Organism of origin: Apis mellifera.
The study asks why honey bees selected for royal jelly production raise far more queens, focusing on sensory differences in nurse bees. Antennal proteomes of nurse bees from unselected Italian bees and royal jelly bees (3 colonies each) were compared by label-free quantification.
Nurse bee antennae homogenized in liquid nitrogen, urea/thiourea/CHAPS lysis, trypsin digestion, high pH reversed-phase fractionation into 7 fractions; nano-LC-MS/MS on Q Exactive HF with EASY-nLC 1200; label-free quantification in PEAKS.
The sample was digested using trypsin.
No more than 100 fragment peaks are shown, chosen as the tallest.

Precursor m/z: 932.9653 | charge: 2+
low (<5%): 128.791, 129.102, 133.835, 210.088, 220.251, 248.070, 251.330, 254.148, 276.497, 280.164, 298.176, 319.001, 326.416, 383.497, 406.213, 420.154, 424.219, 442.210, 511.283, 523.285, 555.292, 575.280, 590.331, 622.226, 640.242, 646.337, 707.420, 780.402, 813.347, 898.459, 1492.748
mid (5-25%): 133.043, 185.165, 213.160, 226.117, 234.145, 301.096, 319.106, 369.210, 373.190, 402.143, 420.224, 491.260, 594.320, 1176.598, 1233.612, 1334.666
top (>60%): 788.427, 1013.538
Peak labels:
y(2) 234.145
y(3) 420.224
y(4) 491.260
y(5) 590.331
y(7) 788.427
y(9) 1013.538
y(10) 1176.598
y(11) 1233.612
y(12) 1334.666
y(14) 1492.748
b(2) 213.160
b(3) 373.190
y(1)-H2O 129.102
b(4)-H2O 442.210
a(2) 185.165
int PQ 226.117
int C(+57.02)S 248.070
int PTV-H2O 280.164
int PTV 298.176
int C(+57.02)SA-H2O 301.096
int C(+57.02)SA 319.106
int PTVA 369.210
int C(+57.02)SAT 420.154
int PQPT 424.219
int PQPTV 523.285
int PTVAW 555.292
int PQPTVA 594.320
imm(C(cam)) 133.043
Candidate: LVC(+57.02)SATGYPQPTVAWSK (prob. 0.99)
Elemental formula: C84H129N21O25S; Mass error: -1.5 ppm; Intensity explained: 87%; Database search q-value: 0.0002; Organism: Apis mellifera; Neutral mass: 1863.916 Da; Order not shown by the fragments: L1-V2, S4-A5, P9-Q10, P11-T12, S16-K17